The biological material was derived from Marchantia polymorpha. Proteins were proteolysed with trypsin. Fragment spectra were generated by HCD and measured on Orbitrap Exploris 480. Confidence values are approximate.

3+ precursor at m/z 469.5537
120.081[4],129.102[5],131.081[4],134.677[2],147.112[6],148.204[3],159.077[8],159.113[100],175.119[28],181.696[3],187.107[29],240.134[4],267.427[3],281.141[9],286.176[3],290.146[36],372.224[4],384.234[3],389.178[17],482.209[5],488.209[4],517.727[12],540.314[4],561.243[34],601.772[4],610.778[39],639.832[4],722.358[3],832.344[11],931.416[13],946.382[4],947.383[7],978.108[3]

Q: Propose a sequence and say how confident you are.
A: SVVSAADTDRDDR
Estimated probability: 0.99

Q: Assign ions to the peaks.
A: 175.12 y1; 290.15 y2; 281.14 y4(2+); 389.18 y6(2+); 482.21 y8(2+); 517.73 y9(2+); 561.24 y10(2+); 610.78 y11(2+); 187.11 b2; 286.18 b3; 946.38 y8-NH3; 601.77 y11-H2O(2+); 159.11 a2; 131.08 int. SA-CO; 159.08 int. SA; 488.21 int. DTDR